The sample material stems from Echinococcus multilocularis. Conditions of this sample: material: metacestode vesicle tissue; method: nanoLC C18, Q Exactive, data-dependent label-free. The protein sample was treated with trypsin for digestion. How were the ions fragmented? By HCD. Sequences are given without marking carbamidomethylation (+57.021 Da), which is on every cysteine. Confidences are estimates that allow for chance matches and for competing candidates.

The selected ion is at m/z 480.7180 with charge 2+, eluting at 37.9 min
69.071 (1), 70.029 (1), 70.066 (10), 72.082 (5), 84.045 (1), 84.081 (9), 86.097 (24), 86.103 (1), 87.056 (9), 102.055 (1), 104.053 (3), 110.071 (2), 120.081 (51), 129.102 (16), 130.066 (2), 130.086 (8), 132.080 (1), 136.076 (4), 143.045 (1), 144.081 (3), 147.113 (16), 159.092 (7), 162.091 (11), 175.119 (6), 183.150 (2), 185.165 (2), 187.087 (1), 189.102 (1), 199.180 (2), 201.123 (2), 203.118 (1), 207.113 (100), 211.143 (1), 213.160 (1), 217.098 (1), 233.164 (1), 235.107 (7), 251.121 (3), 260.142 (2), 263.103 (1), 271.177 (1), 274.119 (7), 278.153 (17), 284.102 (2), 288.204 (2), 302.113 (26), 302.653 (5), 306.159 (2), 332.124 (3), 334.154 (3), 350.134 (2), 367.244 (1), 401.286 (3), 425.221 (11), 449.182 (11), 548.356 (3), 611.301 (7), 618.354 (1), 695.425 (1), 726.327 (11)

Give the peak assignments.
147.113: y1, 278.153: y2, 425.221: y3, 611.301: y4, 726.327: y5, 235.107: b2, 350.134: b3, 129.102: y1-H2O, 130.086: y1-NH3, 260.142: y2-H2O, 217.098: b2-H2O, 332.124: b3-H2O, 207.113: a2, 263.103: int(FD), 274.119: int(DW-CO), 302.113: int(DW), 306.159: int(WF-CO), 334.154: int(WF), 449.182: int(FDW), 84.081: immonium K-NH3, 104.053: immonium M, 120.081: immonium F, 159.092: immonium W

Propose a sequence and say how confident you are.
1. SFDWFMK | 0.99

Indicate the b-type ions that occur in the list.
b2 and b3.